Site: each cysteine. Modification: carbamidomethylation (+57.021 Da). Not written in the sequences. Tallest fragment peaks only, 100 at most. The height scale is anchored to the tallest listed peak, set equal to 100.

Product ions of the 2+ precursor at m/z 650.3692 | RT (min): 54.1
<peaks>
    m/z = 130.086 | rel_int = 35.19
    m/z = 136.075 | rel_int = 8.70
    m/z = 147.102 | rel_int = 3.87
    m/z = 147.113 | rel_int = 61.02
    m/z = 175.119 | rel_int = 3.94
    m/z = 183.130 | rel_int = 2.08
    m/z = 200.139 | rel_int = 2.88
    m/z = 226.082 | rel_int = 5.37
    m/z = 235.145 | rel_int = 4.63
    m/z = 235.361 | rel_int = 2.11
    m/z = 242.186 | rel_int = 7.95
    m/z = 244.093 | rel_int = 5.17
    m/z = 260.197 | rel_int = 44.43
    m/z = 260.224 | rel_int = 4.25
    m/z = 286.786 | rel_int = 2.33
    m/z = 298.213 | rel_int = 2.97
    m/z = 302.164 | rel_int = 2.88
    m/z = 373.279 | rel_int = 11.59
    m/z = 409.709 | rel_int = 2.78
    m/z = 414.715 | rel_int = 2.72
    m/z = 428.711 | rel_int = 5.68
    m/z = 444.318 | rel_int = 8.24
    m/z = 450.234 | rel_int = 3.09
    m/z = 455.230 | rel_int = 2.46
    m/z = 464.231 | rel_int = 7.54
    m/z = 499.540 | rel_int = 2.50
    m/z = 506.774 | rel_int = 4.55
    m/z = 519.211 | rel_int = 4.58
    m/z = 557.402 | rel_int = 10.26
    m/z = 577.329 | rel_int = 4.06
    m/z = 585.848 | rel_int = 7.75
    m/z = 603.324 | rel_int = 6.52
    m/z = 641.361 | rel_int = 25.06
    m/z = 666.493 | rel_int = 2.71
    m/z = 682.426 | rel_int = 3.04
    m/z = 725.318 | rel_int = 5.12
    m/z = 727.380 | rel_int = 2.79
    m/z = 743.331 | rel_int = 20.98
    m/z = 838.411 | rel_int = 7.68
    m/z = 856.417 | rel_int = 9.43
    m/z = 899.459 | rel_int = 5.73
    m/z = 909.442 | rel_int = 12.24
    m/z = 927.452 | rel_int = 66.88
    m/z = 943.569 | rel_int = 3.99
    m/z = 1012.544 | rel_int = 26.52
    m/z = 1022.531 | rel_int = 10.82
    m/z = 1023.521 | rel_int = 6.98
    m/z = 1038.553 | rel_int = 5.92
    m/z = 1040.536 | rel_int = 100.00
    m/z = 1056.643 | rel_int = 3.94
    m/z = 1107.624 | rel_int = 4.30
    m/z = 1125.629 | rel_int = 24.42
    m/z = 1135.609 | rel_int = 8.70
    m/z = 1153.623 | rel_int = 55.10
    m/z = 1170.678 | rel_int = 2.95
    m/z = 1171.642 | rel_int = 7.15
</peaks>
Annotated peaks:
ion	m/z
y1-17	130.086
y1	147.113
b2-18	226.082
y2-18	242.186
b2	244.093
y2	260.197
IAL internal	298.213
y3	373.279
b7^2	428.711
y4	444.318
b8-18^2	455.230
b8^2	464.231
y5	557.402
y10-17^2	577.329
y10^2	585.848
p-18^2	641.361
b6-18	725.318
b6	743.331
b7-18	838.411
b7	856.417
a8	899.459
b8-18	909.442
b8	927.452
a9	1012.544
b9-18	1022.531
b9	1040.536
y9	1056.643
a10	1125.629
b10-18	1135.609
b10	1153.623
y10	1170.678
Peptide call: ENLDRDIALLK (confidence 0.99)
Theoretical neutral mass: 1298.7194 Da
Explained intensity: 86%
Bonds covered: 7 of 10
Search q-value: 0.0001

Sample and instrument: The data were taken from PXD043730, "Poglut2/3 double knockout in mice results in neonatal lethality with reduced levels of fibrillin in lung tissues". The material is from Mus musculus. Protein cleavage by trypsin. MS instrument: Q Exactive | fragmentation: HCD.